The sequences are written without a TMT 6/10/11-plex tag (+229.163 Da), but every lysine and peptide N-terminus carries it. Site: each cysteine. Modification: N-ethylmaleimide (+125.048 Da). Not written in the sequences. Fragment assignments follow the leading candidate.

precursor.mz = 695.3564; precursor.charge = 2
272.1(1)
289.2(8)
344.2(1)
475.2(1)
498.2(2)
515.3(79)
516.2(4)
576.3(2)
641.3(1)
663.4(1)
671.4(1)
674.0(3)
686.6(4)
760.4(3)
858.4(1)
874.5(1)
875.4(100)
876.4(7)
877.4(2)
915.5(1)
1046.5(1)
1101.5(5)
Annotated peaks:
875.4,b6
515.3,y4
289.2,y2
876.4,b6 M+1
1101.5,b8
516.2,y4 M+1
760.4,b5
498.2,y4-NH3
576.3,b3
475.2,b2
671.4,b4-H2O
272.1,y2-NH3
344.2,b1
858.4,b6-NH3
Peptide candidates: {"NMTLADPENR": 0.99}
Monoisotopic mass: 1388.6921 Da | Mass error: +4.4 ppm | Explained intensity: 93% | Cleavages seen: 6 of 9 | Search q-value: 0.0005 | Protein match: Beta-1-syntrophin (Sntb1, Q99L88) | Protein positions: 253-262 | Species: Mus musculus

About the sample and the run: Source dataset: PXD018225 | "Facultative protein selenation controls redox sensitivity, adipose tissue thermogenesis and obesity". Organism(s): Mus musculus. Peptides were produced with trypsin as the protease. Fragment spectra were generated by CID and measured on LTQ Orbitrap Velos. Fragment tolerance: 0.5 m/z.